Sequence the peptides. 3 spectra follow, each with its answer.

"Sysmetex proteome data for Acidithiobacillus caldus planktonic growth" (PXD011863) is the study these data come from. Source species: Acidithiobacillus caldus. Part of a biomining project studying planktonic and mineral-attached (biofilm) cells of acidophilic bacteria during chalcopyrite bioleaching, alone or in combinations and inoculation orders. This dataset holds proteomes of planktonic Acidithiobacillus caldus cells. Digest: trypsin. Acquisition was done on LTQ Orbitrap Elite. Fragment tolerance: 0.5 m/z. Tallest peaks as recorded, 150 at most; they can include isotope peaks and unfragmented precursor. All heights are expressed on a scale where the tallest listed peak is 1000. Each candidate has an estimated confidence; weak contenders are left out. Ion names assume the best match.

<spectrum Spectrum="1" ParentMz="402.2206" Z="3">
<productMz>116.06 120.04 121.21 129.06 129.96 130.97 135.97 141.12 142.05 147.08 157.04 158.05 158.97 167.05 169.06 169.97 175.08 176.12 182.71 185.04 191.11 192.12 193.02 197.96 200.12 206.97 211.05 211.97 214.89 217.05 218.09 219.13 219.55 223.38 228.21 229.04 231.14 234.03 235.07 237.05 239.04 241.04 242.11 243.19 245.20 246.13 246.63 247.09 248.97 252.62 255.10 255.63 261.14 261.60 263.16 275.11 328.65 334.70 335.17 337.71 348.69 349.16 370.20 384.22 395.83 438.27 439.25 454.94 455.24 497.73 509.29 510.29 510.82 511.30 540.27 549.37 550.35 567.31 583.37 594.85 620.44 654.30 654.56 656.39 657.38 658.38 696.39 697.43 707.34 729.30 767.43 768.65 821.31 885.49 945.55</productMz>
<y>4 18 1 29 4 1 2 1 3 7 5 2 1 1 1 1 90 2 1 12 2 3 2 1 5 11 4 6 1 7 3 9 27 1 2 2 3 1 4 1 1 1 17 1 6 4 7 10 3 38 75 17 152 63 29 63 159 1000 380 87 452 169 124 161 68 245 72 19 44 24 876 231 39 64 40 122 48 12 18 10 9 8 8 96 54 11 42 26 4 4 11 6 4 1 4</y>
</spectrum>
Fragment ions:
219.55 y3^2
255.10 y4^2
328.65 y5^2
348.69 b6^2
384.22 b7^2
438.27 y3
439.25 y3 13C
509.29 y4
510.29 y4 13C
510.82 y8^2
549.37 b5
550.35 b5 13C
656.39 y5
657.38 y5 13C
696.39 b6
Peptide matches:
1. AIHNIFAYQK - 99%
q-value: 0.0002

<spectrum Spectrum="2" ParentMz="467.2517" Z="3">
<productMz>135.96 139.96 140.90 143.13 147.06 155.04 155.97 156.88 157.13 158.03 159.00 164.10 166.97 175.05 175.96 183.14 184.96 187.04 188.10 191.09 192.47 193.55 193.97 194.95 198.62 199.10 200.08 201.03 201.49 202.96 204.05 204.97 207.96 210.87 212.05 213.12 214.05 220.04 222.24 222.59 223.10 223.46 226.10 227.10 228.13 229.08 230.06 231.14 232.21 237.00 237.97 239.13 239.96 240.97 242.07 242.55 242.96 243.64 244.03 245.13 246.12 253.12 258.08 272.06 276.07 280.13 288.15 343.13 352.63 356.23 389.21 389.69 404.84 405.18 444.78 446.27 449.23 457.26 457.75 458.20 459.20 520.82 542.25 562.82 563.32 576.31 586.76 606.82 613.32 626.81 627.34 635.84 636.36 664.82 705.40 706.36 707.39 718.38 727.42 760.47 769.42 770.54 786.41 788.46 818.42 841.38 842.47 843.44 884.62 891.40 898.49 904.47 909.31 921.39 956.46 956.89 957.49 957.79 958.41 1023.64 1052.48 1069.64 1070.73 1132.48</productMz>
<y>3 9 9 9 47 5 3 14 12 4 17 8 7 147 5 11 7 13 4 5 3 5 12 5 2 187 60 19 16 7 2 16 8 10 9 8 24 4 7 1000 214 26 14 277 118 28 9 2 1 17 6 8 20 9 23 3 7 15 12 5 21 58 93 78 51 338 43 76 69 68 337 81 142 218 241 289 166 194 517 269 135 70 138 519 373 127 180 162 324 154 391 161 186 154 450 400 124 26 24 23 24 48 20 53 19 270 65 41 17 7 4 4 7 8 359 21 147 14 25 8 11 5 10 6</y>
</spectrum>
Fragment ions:
175.05 y1
222.59 y3^2
280.13 y4^2
343.13 b3
542.25 b5
586.76 y10^2
613.32 b6 or b11^2
664.82 y11^2
769.42 y6-H2O
841.38 b8
842.47 b8 13C
956.46 b9
Peptide matches:
1. ARDQAALDDLRR - 99%
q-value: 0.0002

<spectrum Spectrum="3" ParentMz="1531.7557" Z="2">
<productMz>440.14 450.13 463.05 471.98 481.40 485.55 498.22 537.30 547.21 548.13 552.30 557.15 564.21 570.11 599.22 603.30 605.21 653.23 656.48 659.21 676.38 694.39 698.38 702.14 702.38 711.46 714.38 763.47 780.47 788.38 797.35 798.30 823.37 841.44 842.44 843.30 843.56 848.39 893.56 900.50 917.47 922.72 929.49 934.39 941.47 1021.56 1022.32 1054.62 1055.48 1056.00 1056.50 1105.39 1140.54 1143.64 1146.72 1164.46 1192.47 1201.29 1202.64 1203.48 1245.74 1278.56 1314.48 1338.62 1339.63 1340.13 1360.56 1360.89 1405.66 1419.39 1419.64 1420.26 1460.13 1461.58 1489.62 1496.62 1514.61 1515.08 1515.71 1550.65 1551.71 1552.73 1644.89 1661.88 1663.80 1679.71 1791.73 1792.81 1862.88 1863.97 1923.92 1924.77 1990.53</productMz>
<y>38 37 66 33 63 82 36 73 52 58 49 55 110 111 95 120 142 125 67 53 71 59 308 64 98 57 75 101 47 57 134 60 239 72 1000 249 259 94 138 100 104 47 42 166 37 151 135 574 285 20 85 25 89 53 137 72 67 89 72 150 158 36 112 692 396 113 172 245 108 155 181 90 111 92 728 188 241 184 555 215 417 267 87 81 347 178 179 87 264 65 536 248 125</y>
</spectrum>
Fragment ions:
599.22 y5
656.48 y6
711.46 b7-NH3
823.37 b8-H2O
841.44 b8
842.44 y7
843.30 y7 13C
900.50 a9
1054.62 y9
1055.48 y9 13C
1140.54 b11
1338.62 y11
1339.63 y11 13C
1550.65 y13
1791.73 y15
1792.81 y15 13C
Peptide matches:
1. LITTGNQLSPDMIQPDHFPDWGPNIQK - 90%
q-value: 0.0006